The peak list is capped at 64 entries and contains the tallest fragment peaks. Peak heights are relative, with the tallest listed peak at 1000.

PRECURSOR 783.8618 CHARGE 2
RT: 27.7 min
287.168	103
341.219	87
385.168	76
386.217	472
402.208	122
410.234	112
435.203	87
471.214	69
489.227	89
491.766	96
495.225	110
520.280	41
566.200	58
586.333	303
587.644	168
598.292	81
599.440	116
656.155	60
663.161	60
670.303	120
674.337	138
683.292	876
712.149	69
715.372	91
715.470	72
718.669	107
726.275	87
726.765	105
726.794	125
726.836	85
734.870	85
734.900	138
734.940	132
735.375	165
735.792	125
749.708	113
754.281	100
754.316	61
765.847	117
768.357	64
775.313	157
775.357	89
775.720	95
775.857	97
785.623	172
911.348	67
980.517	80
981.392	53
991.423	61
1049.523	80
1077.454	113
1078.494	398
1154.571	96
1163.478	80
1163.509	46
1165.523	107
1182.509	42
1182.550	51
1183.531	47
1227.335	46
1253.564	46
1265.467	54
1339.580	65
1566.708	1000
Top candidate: NISSSPS[Phospho]VESLPGGR
Confidence: 98%
Formula: C61H104N19O27P; Calculated monoisotopic mass: 1565.7087 Da; Explained intensity: 42%; Bond coverage: 7 of 14; Source protein: TBC1 domain family member 5 (TBC1D5, Q92609); Residues: 535-549; Taxon: Homo sapiens; Residues the ladder does not order: P6-V8, S10-L11, P12-R15
Assigned peaks:
1566.71 → precursor
386.22 → y(4)
1078.49 → y(10)
586.33 → y(6)
670.30 → y(13) 2+
1165.52 → y(11)
287.17 → a(3)
775.86 → precursor-NH3 2+ isotope
1154.57 → y(12)-H3PO4
715.37 → y(7)
489.23 → b(5)
775.36 → precursor-NH3 2+
726.84 → y(14) 2+
734.87 → precursor-H3PO4 2+
980.52 → y(10)-H3PO4
385.17 → b(4)-NH3
471.21 → b(5)-H2O
1339.58 → y(13)
981.39 → b(9)
1163.51 → b(11)-H2O

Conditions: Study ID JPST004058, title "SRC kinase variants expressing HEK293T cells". Sample source (organism): Homo sapiens. Sample details: strain: HEK293T; material: cell lysate; extract: TiO2 phosphopeptide enrichment. Protein digestion was performed with trypsin.